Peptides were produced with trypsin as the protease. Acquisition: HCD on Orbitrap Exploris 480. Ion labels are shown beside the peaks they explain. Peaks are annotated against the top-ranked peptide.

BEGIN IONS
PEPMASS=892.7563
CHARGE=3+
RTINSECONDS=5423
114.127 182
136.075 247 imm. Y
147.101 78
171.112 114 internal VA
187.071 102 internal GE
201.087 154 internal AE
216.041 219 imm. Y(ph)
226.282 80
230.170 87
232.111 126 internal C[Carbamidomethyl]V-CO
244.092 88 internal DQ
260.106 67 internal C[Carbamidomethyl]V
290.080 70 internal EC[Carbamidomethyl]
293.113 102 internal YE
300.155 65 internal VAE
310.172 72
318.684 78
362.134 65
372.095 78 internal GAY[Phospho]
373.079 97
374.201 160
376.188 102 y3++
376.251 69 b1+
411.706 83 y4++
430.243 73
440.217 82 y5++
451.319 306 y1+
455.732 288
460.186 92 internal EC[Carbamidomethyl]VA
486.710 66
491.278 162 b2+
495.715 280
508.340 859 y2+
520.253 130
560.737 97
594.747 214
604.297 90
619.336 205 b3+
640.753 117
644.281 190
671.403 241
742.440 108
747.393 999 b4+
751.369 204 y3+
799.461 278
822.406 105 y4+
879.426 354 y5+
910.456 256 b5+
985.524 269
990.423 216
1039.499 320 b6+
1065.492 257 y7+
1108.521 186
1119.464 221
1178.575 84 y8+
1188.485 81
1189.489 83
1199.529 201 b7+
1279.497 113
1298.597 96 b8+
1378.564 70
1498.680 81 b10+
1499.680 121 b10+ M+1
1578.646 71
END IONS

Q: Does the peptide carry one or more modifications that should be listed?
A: Yes. Mods: a TMTpro tag on the N-terminus, carbamidomethylation on C7, phosphorylation on Y16 and a TMTpro tag on K18.

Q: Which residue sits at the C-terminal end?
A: K, that is, lysine.

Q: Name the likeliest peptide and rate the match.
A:
1) [TMTpro]-ADQQYEC[Carbamidomethyl]VAEIGEGAY[Phospho]GK[TMTpro] 0.99

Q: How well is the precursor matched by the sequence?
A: A theoretical m/z of 892.7551 puts the error at +1.3 ppm.

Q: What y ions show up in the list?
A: y1, y2, y3, y4, y5, y7 and y8.